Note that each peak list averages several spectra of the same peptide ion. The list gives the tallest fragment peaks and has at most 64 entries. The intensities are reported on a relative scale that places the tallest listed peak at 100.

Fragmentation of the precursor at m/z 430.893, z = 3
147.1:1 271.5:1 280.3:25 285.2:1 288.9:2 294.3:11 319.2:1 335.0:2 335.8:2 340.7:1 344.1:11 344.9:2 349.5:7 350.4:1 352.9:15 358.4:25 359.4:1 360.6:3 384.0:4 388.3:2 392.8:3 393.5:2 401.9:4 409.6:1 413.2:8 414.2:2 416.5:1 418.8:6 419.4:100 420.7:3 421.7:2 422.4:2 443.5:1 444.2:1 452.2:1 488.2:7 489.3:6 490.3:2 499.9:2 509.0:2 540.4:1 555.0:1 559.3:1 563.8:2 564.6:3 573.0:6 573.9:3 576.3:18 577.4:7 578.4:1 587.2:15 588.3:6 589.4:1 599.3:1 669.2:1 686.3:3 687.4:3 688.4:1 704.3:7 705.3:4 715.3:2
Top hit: SRDEVQSTLQK (firm, 99%)
Elemental formula: C52H91N17O21 | Explained intensity: 37% | Cleavages seen: 5 of 10
Peak identities:
b5^2+: 294.3
y6-17^2+ or y6-18^2+: 344.1
y6^2+: 352.9
b6^2+: 358.4
y3: 388.3
b4: 488.2
b10^2+: 573.0
y5: 576.3
y5 isotope: 577.4
b5: 587.2
b5 isotope: 588.3
y6: 704.3
y6 isotope: 705.3

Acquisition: Sampled organism(s): Rattus norvegicus. The data were collected using CID fragmentation. The fragment scans are low resolution (about ±0.5 m/z).